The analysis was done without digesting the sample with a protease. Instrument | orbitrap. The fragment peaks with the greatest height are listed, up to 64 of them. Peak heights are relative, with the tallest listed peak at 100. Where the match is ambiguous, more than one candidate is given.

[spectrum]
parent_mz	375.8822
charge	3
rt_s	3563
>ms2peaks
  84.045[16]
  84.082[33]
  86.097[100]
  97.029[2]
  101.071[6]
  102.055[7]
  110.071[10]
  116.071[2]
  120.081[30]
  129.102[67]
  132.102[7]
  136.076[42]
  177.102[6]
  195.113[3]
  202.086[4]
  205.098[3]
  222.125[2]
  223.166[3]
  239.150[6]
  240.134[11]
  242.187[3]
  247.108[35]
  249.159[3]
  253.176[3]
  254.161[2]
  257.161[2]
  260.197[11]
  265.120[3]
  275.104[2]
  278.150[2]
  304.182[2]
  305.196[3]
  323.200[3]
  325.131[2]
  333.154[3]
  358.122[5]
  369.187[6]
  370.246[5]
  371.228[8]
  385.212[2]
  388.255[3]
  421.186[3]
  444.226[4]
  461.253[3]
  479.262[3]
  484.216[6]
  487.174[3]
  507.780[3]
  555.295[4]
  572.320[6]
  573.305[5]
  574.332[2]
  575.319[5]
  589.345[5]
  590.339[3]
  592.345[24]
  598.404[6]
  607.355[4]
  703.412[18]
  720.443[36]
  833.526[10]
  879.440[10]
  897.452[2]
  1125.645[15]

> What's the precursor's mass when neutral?
The neutral mass is 1124.625 Da, from (m/z − 1.00728) × 3.

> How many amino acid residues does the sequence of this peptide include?
9 residues.

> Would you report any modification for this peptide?
Nope.

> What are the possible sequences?
EYIKGFQKL - high, 99%

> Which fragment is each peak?
132.102  y1
260.197  y2
388.255  y3
592.345  y5
720.443  y6
833.526  y7
242.187  y2-H2O
370.246  y3-H2O
371.228  y3-NH3
575.319  y5-NH3
703.412  y6-NH3
275.104  b2-H2O
573.305  b5-H2O
102.055  a1
265.120  a2
177.102  GF-CO internal
205.098  GF internal
257.161  QK internal
333.154  GFQ internal
461.253  KGFQ internal
84.045  Imm-E-H2O
84.082  Imm-K-NH3
86.097  Imm-L/I
101.071  Imm-Q
120.081  Imm-F
136.076  Imm-Y

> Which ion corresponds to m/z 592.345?
m/z 592.345 = y5; the last 5 residues (GFQKL), charge 1+.

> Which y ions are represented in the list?
y1, y2, y3, y5, y6 and y7.